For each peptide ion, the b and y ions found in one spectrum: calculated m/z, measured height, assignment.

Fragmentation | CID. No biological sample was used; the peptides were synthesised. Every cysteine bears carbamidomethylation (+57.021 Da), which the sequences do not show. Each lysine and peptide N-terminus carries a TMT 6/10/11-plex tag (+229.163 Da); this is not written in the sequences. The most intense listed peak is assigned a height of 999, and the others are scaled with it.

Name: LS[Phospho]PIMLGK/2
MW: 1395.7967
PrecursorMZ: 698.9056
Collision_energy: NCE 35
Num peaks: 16
343.2543 90 b1
376.2757 160 y1
433.2972 130 y2
444.2829 10 y6^2+
510.2526 210 b2
527.7821 20 y7^2+
546.3813 130 y3
607.3054 30 b3
677.4218 230 y4
720.3895 60 b4
790.5058 10 y5
851.4299 80 b5
887.5586 999 y6
964.5140 50 b6
1021.5355 50 b7
1054.5569 30 y7

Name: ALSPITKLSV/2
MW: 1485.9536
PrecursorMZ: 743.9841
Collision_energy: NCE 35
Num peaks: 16
301.2073 470 b1
414.2914 579 b2
501.3234 719 b3
585.3865 899 b7^2+
598.3762 40 b4
641.9286 999 b8^2+
675.4603 130 y4
685.4446 440 b9^2+
711.4603 140 b5
776.5079 220 y5
812.5079 90 b6
889.5920 50 y6
986.6448 999 y7
1073.6768 619 y8
1169.7659 10 b7
1186.7609 330 y9

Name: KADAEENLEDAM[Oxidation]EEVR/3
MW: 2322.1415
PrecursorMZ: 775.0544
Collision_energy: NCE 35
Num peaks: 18
274.1874 125 y2
387.2497 999 b3^2+
487.2896 187 b5^2+
551.8109 375 b6^2+
608.8323 749 b7^2+
665.3744 500 b8^2+
729.8957 500 b9^2+
750.3451 250 y6
787.4091 500 b10^2+
822.9277 125 b11^2+
865.3720 187 y7
896.4454 62 b12^2+
960.9667 62 b13^2+
994.4146 250 y8
1025.4880 250 b14^2+
1075.0222 62 b15^2+
1107.4987 62 y9
1550.6639 125 y13

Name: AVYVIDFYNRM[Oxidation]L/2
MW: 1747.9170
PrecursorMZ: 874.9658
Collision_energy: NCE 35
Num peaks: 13
301.2073 100 b1
400.2757 200 b2
563.3391 300 b3
662.4075 300 b4
735.9008 400 b10^2+
775.4915 300 b5
809.4185 200 b11^2+
859.4131 599 y6
890.5185 999 b6
1037.5869 100 b7
1087.5240 100 y8
1186.5925 100 y9
1349.6559 100 y10

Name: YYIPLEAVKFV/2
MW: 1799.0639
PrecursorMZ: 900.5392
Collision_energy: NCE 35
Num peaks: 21
393.2336 190 b1
556.2969 549 b2
566.3524 20 y8^2+
622.4125 130 y3
622.8944 50 y9^2+
669.3809 789 b3
704.4261 20 y10^2+
721.4810 60 y4
766.4337 140 b4
768.4655 599 b9^2+
792.5181 280 y5
841.9998 500 b10^2+
879.5178 130 b5
921.5607 50 y6
1008.5604 130 b6
1034.6448 150 y7
1079.5974 30 b7
1131.6975 999 y8
1178.6659 40 b8
1244.7816 170 y9
1407.8448 90 y10

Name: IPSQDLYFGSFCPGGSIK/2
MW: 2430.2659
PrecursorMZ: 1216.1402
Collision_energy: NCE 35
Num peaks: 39
343.2543 70 b1
376.2757 170 y1
440.3070 10 b2
489.3598 80 y2
527.3391 30 b3
576.3918 60 y3
591.3129 20 y9^2+
619.8237 20 y10^2+
633.4133 70 y4
655.3976 50 b4
690.4348 80 y5
770.4246 529 b5
787.4875 999 y6
831.4316 50 y13^2+
883.5087 190 b6
888.9451 10 y14^2+
947.5182 490 y7
952.9744 70 y15^2+
996.4904 20 y16^2+
1045.0167 360 y17^2+
1046.5720 390 b7
1094.5865 260 y8
1181.6187 200 y9
1193.6404 380 b8
1238.6400 519 y10
1250.6619 100 b9
1337.6938 110 b10
1385.7085 509 y11
1484.7623 100 b11
1548.7719 290 y12
1644.7930 320 b12
1661.8558 420 y13
1741.8457 10 b13
1776.8828 100 y14
1798.8672 30 b14
1855.8887 30 b15
1904.9414 20 y15
1942.9207 30 b16
1991.9734 20 y16

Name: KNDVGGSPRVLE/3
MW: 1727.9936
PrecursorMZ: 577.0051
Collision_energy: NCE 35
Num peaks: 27
258.6606 20 y4^2+
261.1445 20 y2
294.2177 40 b1^2+
350.7030 50 y6^2+
351.2392 30 b2^2+
360.2129 70 y3
407.7245 10 y8^2+
408.7526 999 b3^2+
457.2587 180 y9^2+
458.2868 100 b4^2+
486.7976 60 b5^2+
515.3083 30 b6^2+
516.3140 20 y4
558.8243 120 b7^2+
587.4281 50 b1
613.3668 40 y5
685.4012 20 b9^2+
700.3988 30 y6
734.9354 40 b10^2+
757.4203 20 y7
791.4775 60 b11^2+
814.4418 160 y8
816.4980 30 b3
913.5101 390 y9
915.5664 40 b4
1028.5371 20 y10
1142.5801 10 y11